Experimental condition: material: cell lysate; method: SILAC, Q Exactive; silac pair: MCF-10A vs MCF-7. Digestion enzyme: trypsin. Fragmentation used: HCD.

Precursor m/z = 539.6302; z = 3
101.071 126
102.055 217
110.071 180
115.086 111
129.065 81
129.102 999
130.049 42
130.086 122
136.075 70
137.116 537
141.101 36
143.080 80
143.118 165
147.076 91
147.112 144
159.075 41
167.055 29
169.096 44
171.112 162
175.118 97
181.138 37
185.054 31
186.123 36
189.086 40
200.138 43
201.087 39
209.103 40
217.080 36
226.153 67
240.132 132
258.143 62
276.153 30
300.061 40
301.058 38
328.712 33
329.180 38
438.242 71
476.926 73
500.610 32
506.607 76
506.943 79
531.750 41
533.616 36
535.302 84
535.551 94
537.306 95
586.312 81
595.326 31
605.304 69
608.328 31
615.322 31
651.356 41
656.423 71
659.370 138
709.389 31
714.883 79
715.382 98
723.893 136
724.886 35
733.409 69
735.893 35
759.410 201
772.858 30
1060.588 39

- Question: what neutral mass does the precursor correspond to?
  1615.869 Da, calculated as (m/z − 1.00728) × 3.

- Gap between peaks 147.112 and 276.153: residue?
  Spacing 129.041 -> glutamate (E), residue mass 129.043.

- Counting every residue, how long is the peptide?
  14 residues in total.

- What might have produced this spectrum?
  1. VAEKEAKQKELSEK, very high

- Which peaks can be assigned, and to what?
  Q immonium = 101.071, E immonium = 102.055, y1-H2O = 129.102, y1-NH3 = 130.086, a2 = 143.118, y1 = 147.112, b2 = 171.112, y2-H2O = 258.143, y2 = 276.153, int. AEK = 329.180, y13+++ = 506.607, y13+++ M+1 = 506.943, y10-H2O++ = 586.312, y10++ = 595.326, y5 = 605.304, y11++ = 659.370, y12-H2O++ = 714.883, y12-NH3++ = 715.382, y12++ = 723.893, y6 = 733.409, b13++ = 735.893, y13++ = 759.410, y9 = 1060.588